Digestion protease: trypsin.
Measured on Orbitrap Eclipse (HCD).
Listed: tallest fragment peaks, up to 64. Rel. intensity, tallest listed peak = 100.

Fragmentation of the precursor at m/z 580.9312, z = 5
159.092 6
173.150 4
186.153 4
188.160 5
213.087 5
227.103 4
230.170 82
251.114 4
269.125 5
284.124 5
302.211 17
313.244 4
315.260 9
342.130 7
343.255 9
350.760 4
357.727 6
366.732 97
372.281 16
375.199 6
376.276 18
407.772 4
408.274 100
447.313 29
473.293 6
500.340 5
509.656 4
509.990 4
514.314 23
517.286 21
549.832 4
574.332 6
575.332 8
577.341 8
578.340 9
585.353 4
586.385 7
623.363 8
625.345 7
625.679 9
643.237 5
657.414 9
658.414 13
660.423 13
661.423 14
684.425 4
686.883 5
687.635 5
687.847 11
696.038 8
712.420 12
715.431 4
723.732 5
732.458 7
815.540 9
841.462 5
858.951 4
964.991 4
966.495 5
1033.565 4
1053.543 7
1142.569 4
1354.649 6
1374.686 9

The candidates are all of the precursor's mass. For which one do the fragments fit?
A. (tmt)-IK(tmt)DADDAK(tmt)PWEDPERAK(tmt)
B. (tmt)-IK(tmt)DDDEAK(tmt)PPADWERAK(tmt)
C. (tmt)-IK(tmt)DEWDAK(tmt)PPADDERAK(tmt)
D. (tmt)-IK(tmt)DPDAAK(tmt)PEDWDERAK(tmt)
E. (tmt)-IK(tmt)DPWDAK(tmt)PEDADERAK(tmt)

D fits best. Ion matches (b and y): 11 for A, 14 for B, 14 for C, 21 for D and 15 for E.

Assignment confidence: secure, 99%
Interpreted peaks: {"immonium W": 159.092, "internal DP": 213.087, "internal PE": 227.103, "cleaved tag": 230.170, "internal PDA": 284.124, "y3++": 302.211, "a1": 315.260, "internal PED": 342.130, "b1": 343.255, "b2++": 350.760, "y4-H2O++": 357.727, "y4++": 366.732, "y1": 376.276, "b3++": 408.274, "y2": 447.313, "internal K(tmt)D": 473.293, "internal AAK(tmt)": 500.340, "b8+++": 509.656, "b8+++ M+1": 509.990, "b5++": 514.314, "y6++": 517.286, "b6++": 549.832, "b7++": 585.353, "y3-NH3": 586.385, "b11+++": 623.363, "y12+++": 625.345, "y12+++ M+1": 625.679, "internal PEDWD": 643.237, "y9++": 687.847, "y14+++": 696.038, "internal PDAAK(tmt)": 712.420, "y4-NH3": 715.431, "b13+++": 723.732, "y4": 732.458, "b3": 815.540, "y6": 1033.565, "y9": 1374.686}